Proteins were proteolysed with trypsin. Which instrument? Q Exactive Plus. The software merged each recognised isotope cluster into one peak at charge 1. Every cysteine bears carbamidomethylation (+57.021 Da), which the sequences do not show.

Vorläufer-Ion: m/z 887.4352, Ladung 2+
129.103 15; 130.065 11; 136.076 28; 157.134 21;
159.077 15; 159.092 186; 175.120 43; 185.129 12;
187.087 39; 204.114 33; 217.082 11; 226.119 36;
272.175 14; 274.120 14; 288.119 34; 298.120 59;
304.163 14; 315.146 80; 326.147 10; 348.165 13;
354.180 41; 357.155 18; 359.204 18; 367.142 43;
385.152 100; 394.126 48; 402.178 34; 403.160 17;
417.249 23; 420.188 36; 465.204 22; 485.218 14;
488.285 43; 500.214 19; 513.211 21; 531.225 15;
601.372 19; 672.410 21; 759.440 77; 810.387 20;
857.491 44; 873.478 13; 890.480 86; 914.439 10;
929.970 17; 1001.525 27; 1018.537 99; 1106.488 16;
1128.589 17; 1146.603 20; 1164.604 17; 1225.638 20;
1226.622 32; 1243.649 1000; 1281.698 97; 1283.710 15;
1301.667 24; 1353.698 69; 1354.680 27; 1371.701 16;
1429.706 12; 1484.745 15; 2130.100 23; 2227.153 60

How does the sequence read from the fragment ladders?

At charge 2+, a precursor m/z of 887.4352 gives a neutral mass of 1772.856 Da.

The y ions, taken from the C-terminus, build up from water plus a proton (19.018):
y1 175.120: +156.102 = R
y2 304.163: +129.043 = E
y3 417.249: +113.086 = L/I
y4 488.285: +71.036 = A
y5 601.372: +113.087 = L/I
y6 672.410: +71.038 = A
y7 759.440: +87.030 = S
y8 890.480: +131.040 = M
y9 1018.537: +128.057 = Q
y10 1146.603: +128.066 = Q
y11 1243.649: +97.046 = P
y12 1371.701: +128.052 = Q
Interval from the last y ion to the full peptide (MH+): 402.16 = a gap (residues unknown)

b-ion series, N-terminus onward, starting at 1.007 (a proton):
b2 217.082: +216.075 = a gap (could be D + T, or E + S, in either order)
b3 403.160: +186.078 = W
b4 531.225: +128.065 = Q

Sequence with mass gaps: [216.075]WQPQQMSALALER. Mass does not tell L from I, so L stands for either.

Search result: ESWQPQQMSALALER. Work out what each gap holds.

216.075 = ES (calculated 216.075)
Calculated mass 1772.852 Da; observed 1772.856 Da.

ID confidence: 99%
What each peak is:
mz,ion
1243.649,y11+
159.092,immonium W
385.152,b3-H2O+
1018.537,y9+
890.480,y8+
315.146,WQ internal
759.440,y7+
1353.698,y12-H2O+
488.285,y4+
175.120,y1+
354.180,QPQ internal
226.119,QP internal
402.178,SWQ internal
1226.622,y11-NH3+
1354.680,y12-NH3+
1001.525,y9-NH3+
417.249,y3+
157.134,AL-CO internal
513.211,b4-H2O+
672.410,y6+
1146.603,y10+
1225.638,y11-H2O+
601.372,y5+
1128.589,y10-H2O+
403.160,b3+
1371.701,y12+
159.077,SA internal
531.225,b4+
274.120,SW internal
485.218,PQQM internal
304.163,y2+
185.129,AL internal
217.082,b2+